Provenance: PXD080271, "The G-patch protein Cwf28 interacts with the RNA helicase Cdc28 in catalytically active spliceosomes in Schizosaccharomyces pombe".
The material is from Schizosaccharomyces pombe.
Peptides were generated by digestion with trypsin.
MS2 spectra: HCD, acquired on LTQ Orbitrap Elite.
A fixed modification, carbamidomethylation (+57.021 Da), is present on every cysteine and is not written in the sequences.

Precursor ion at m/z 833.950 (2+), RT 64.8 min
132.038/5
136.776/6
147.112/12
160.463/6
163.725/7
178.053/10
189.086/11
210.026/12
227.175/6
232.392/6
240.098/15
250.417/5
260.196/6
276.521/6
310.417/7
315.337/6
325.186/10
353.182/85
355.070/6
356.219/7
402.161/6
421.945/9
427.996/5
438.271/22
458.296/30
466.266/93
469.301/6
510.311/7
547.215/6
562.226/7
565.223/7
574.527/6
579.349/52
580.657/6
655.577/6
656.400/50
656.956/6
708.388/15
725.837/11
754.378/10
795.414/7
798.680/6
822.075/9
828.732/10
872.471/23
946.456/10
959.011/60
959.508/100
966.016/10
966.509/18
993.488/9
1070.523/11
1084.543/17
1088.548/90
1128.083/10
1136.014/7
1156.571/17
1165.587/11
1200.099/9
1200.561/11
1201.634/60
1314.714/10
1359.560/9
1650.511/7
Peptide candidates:
1. [Gln->pyro-Glu]-QQLLLESSEPTPTIK | secure, 99%
Molecular formula: C74H123N17O26 | Calculated mass: 1665.8825 Da | Intensity explained: 64% | Bond coverage: 10 of 14 | Organism: Schizosaccharomyces pombe | Neutral mass: 1665.885 Da | Stretches of unproven order: Q1-Q2, S8-E9, P10-T11, P12-T13
Explained peaks: 147.112 y1 | 260.196 y2 | 458.296 y4 | 656.400 y6 | 872.471 y8 | 959.508 y9 | 1088.548 y10 | 1201.634 y11 | 1314.714 y12 | 240.098 b2 | 353.182 b3 | 466.266 b4 | 579.349 b5 | 708.388 b6 | 795.414 b7 | 1070.523 y10-18 | 993.488 b9-18 | 325.186 a3 | 438.271 a4 | 227.175 int. LL | 356.219 int. LLE | 469.301 int. LLLE